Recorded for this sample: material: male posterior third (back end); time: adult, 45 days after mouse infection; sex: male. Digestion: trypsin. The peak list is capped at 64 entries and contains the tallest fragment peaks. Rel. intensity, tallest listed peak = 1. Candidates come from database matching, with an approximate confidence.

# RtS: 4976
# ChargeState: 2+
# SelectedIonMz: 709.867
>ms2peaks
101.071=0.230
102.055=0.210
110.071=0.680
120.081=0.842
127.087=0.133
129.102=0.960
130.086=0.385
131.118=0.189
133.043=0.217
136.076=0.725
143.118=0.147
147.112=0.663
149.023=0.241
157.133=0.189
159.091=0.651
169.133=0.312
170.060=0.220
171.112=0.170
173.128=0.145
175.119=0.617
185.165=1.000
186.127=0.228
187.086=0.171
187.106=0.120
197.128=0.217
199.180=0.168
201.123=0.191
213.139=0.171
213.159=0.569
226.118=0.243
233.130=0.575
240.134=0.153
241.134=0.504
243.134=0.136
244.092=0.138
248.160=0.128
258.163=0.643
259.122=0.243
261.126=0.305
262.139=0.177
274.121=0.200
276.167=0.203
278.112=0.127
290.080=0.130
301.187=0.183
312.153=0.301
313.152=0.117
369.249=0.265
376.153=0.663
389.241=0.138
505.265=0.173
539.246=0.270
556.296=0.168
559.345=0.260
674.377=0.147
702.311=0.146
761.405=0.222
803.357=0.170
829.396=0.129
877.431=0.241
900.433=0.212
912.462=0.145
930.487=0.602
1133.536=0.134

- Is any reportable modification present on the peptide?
  Yes. Present: oxidation on M1.

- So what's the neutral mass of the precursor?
  1417.719 Da, which is the difference m/z − 1.00728 multiplied by 2.

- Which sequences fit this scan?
  M[+15.9949]IDLPQSIEQTK
Conf.: 90%

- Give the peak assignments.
  101.07 = Q immonium | 102.06 = E immonium | 129.10 = y1-H2O | 130.09 = y1-NH3 | 147.11 = y1 | 197.13 = b2-CH4SO | 233.13 = a2 | 248.16 = y2 | 261.13 = b2 | 312.15 = b3-CH4SO | 376.15 = b3 | 505.27 = y4 | 930.49 = y8

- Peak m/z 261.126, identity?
  Peak m/z 261.126 -> b2: the first 2 residues (MI), charge 1+.

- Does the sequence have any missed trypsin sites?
  Missed cleavages: none.